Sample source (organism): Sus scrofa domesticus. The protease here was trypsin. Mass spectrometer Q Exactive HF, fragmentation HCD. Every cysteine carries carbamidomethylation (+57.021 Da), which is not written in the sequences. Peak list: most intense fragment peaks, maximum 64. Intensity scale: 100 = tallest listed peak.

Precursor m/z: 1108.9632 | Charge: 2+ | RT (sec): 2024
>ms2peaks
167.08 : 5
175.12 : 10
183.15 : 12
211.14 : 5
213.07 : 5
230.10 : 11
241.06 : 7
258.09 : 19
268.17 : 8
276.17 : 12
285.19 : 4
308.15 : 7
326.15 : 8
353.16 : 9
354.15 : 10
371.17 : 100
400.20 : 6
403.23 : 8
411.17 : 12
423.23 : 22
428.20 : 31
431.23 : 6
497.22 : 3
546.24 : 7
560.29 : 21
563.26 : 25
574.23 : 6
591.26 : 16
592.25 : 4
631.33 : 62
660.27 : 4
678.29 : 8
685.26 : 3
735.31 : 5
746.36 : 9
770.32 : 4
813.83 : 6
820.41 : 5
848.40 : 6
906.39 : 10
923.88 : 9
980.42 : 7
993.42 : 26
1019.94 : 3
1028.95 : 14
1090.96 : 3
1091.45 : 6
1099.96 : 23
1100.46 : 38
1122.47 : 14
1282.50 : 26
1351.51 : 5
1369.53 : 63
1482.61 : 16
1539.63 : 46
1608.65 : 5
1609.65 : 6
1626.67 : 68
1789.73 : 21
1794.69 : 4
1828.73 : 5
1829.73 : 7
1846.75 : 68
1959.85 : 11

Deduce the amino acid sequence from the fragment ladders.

Precursor: m/z 1108.9632; charge: 2+; neutral mass: 2215.912 Da.

y-ion ladder, read starting at the C-terminus, from H2O plus a proton (19.018):
y1 175.12: +156.10 = R
y2 276.17: +101.05 = T
y3 423.23: +147.06 = F
y4 560.29: +137.06 = H
y5 631.33: +71.04 = A
y6 746.36: +115.03 = D
y7 906.39: +160.03 = C(+57.02)
y8 993.42: +87.03 = S
y9 1122.47: +129.05 = E
y10 1282.50: +160.03 = C(+57.02)
y11 1369.53: +87.03 = S
y12 1482.61: +113.08 = L/I
y13 1539.63: +57.02 = G
y14 1626.67: +87.04 = S
y15 1789.73: +163.06 = Y
y16 1846.75: +57.02 = G
y17 1959.85: +113.10 = L/I
From the end of the y ladder to the whole peptide (MH+): 257.07 = perhaps C(+57.02) + P (order unknown)

Take a proton (1.007) as the start and read the b series from the N-terminus:
b2 258.09: +257.08 = perhaps C(+57.02) + P, or E + Q (order unknown)
b3 371.17: +113.08 = L/I
b4 428.20: +57.03 = G
b5 591.26: +163.06 = Y
b6 678.29: +87.03 = S
b7 735.31: +57.02 = G
b8 848.40: +113.09 = L/I
b ion 1794.69: +946.29 = an open gap
Delta (MH+ - H2O - last b): 404.22 = an open gap

These singly charged ions give only part of the sequence: {257.08}LGYSGLSCESCDAHFTR. L is written for L/I.

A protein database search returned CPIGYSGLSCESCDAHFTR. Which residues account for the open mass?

C[Carbamidomethyl]P accounts for the 257.08 gap (calc. 257.083).
The whole peptide comes to 2215.909 Da, against 2215.912 measured.

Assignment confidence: 99%
Identified fragments: 371.17 = b_3, 1626.67 = y_14, 1846.75 = y_16, 1369.53 = y_11, 631.33 = y_5, 1539.63 = y_13, 1100.46 = p-NH3²⁺, 428.20 = b_4, 993.42 = y_8, 1282.50 = y_10, 563.26 = a_5, 1099.96 = p-H2O²⁺, 423.23 = y_3, 560.29 = y_4, 1789.73 = y_15, 258.09 = b_2, 1482.61 = y_12, 591.26 = b_5, 1122.47 = y_9, 1028.95 = y_18²⁺, 276.17 = y_2, 183.15 = int. PI-CO, 230.10 = a_2, 1959.85 = y_17, 175.12 = y_1, 906.39 = y_7, 353.16 = b_3-H2O, 923.88 = y_16²⁺, 746.36 = y_6, 268.17 = int. PIG, 678.29 = b_6, 980.42 = y_17²⁺, 1829.73 = y_16-NH3, 848.40 = b_8, 813.83 = y_14²⁺, 1609.65 = y_14-NH3, 400.20 = a_4, 431.23 = int. PIGY, 1351.51 = y_11-H2O, 735.31 = b_7, 1608.65 = y_14-H2O, 820.41 = a_8, 1828.73 = y_16-H2O, 211.14 = int. PI, 660.27 = b_6-H2O, 1794.69 = b_16, 770.32 = y_13²⁺, 685.26 = y_11²⁺, 1019.94 = y_18-H2O²⁺